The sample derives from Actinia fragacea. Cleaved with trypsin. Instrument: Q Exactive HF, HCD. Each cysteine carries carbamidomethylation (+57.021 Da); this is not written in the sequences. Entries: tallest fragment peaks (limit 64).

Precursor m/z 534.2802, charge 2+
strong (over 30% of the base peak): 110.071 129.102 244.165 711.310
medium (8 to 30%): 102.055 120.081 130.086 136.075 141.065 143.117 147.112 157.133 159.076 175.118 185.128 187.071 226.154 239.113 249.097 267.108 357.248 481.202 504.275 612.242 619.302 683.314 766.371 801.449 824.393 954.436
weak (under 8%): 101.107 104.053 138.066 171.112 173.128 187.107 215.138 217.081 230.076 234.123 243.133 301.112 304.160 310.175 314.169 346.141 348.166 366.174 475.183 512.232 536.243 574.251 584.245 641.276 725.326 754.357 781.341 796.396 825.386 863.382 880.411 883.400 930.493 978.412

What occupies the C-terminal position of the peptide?
K = lysine.

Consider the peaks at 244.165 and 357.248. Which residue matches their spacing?
Difference 113.083, in line with leucine or isoleucine (L/I) (residue mass 113.084).

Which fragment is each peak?
147.112: y(1) +K; 244.165: y(2) +P; 357.248: y(3) +L; 801.449: y(7); 930.493: y(8) +E; 267.108: b(2) +HE; 366.174: b(3) +V; 481.202: b(4) +D; 612.242: b(5) +M; 711.310: b(6) +V; 824.393: b(7) +L; 129.102: y(1)-H2O; 130.086: y(1)-NH3; 226.154: y(2)-H2O; 249.097: b(2)-H2O; 348.166: b(3)-H2O; 239.113: a(2); 584.245: a(5); 683.314: a(6); 796.396: a(7); 346.141: int(VDM); 475.183: int(EVDM); 101.107: K immonium; 102.055: E immonium; 104.053: M immonium; 110.071: H immonium

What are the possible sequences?
#1 HEVDMVLPK: very strong

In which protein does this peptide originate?
Metalloendopeptidase (LOC116308604, A0A6P8JEU5, Actinia tenebrosa), residues 54 to 62.

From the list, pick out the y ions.
y1, y2, y3, y7 and y8.